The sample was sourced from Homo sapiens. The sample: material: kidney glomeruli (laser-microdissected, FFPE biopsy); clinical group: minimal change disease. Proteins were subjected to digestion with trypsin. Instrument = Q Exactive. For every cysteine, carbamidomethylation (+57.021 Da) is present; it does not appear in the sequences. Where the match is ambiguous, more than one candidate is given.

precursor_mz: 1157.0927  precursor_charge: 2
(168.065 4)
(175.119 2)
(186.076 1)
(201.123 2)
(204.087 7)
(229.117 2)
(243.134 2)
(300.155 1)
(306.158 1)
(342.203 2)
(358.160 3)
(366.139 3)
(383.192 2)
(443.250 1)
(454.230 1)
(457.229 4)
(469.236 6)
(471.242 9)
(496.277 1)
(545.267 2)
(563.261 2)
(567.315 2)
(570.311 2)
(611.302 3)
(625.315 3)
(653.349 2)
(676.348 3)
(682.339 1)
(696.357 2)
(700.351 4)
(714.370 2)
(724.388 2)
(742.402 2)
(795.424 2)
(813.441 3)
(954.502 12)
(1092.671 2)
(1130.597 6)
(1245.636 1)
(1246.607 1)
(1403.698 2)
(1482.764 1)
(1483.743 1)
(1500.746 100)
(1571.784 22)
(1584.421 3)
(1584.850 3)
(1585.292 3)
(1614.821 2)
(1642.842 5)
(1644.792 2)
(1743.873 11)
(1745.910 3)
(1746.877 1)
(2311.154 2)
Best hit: LDIEVTAAPSADLNQVLQEMR (99%)
Elemental formula: C98H165N27O35S | Calculated mass: 2312.1682 Da | Error: +1.1 ppm | Share of listed intensity explained: 72% | Cleavages seen: 14 of 20 | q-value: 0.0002 | Neutral mass: 2312.171 Da
Matched peaks: 175.119 -> y1 +R, 306.158 -> y2 +M, 563.261 -> y4 +QE, 676.348 -> y5 +L, 1130.597 -> y9, 1245.636 -> y10 +D, 1403.698 -> y12 +SA, 1500.746 -> y13 +P, 1571.784 -> y14 +A, 1642.842 -> y15 +A, 1743.873 -> y16 +T, 229.117 -> b2 +LD, 342.203 -> b3 +I, 471.242 -> b4 +E, 570.311 -> b5 +V, 742.402 -> b7 +TA, 813.441 -> b8 +A, 1482.764 -> y13-H2O, 1483.743 -> y13-NH3, 653.349 -> b6-H2O, 724.388 -> b7-H2O, 795.424 -> b8-H2O, 201.123 -> a2, 443.250 -> a4, 243.134 -> internal IE, 300.155 -> internal ADL, 358.160 -> internal DIE, 457.229 -> internal DIEV